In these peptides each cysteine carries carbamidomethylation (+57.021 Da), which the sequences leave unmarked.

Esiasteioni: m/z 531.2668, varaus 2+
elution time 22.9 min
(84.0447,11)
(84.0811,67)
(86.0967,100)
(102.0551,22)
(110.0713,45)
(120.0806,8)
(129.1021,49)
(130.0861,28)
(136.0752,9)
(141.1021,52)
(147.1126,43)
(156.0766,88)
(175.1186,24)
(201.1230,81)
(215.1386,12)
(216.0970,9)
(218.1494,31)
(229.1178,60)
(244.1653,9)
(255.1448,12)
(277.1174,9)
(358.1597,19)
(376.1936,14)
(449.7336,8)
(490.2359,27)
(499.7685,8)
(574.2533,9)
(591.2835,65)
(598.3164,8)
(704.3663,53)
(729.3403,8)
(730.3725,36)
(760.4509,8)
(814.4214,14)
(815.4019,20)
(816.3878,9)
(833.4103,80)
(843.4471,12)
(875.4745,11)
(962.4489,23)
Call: VEELTNSNR 0.99
Mods: none
Monoisotopic mass: 1060.5149 Da
Precursor mass error: +3.9 ppm
Bonds covered: 7 of 8
Protein: Leucine-rich repeat flightless-interacting protein 2 (MEDL_53540, A0A8S3U5X9)
Protein positions: 364-372
Organism: Mytilus edulis
Precursor neutral mass: 1060.519 Da
Order not shown by the fragments: S7-N8
Fragment matches: 86.0967 = L/I immonium; 201.1230 = a2; 833.4103 = y7; 591.2835 = y5; 229.1178 = b2; 704.3663 = y6; 490.2359 = y4; 175.1186 = y1; 962.4489 = y8; 102.0551 = E immonium; 815.4019 = y7-H2O; 358.1597 = b3; 376.1936 = y3; 215.1386 = internal LT; 84.0447 = E-H2O immonium; 216.0970 = internal TN; 816.3878 = y7-NH3; 574.2533 = y5-NH3

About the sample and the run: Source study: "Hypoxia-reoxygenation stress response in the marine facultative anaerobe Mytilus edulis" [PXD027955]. The material is from Mytilus edulis. Experimental condition: material: digestive gland mitochondria; extract: phosphoprotein enrichment; treatment: normoxic control. For digestion, trypsin was used. The spectra were recorded on Q Exactive.